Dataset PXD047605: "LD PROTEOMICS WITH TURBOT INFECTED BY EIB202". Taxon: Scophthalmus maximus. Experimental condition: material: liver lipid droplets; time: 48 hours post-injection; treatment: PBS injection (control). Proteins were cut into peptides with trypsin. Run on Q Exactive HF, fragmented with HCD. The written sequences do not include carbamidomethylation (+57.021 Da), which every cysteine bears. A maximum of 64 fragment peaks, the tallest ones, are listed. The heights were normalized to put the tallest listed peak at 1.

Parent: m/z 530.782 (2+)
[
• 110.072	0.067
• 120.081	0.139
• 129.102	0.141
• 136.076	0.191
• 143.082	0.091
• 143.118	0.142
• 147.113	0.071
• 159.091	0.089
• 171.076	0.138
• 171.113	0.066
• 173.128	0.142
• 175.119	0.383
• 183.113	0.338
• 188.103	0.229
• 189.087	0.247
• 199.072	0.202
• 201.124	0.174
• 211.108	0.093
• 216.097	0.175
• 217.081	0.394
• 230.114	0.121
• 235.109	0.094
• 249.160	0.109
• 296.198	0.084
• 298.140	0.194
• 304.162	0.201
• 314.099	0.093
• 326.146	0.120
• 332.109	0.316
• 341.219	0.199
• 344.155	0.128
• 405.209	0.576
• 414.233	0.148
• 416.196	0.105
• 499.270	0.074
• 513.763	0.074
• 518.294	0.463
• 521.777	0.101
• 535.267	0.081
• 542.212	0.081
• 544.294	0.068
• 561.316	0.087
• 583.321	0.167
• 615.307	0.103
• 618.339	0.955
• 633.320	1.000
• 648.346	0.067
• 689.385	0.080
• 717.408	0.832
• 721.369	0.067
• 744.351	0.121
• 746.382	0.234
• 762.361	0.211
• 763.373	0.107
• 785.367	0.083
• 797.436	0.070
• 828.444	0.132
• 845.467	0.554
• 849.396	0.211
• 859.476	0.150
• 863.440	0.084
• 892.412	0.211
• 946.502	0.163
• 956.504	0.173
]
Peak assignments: 175.12 -> y1 +R; 561.32 -> y4 +CLL; 618.34 -> y5 +G; 717.41 -> y6 +V; 845.47 -> y7 +Q; 946.50 -> y8 +T; 216.10 -> b2 +NT; 344.16 -> b3 +Q; 544.29 -> y4-NH3; 828.44 -> y7-NH3; 199.07 -> b2-NH3; 326.15 -> b3-H2O; 188.10 -> a2; 521.78 -> p-H2O++
Call: NTQVGCLLR
How sure: 99%
Elemental formula: C43H77N15O14S
Matched intensity: 32%
Backbone bonds with an ion: 6 of 8
Precursor neutral mass: 1059.549 Da